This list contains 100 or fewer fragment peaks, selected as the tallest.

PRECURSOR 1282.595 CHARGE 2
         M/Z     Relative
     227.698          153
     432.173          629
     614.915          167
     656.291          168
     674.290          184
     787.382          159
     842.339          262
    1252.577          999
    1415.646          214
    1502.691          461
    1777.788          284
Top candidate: TSQDIELFQSYPTFEQSNTNSK (0.90)
Molecular formula: C111H166N28O42; Backbone bonds with an ion: 6 of 21; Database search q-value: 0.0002; Taxon: Saccharomyces cerevisiae
Peak identities: 1252.58 [y_11]; 432.17 [b_4]; 1502.69 [y_13]; 1777.79 [y_15]; 1415.65 [y_12]; 674.29 [b_6]; 656.29 [b_6-H2O]; 787.38 [b_7]

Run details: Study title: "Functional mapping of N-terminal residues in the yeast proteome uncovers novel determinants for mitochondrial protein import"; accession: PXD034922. Taxon: Saccharomyces cerevisiae. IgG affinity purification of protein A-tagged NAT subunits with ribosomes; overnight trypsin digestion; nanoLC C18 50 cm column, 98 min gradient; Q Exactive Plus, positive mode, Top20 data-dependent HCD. Proteolysis was carried out with trypsin. For these spectra the fragmentation method was HCD.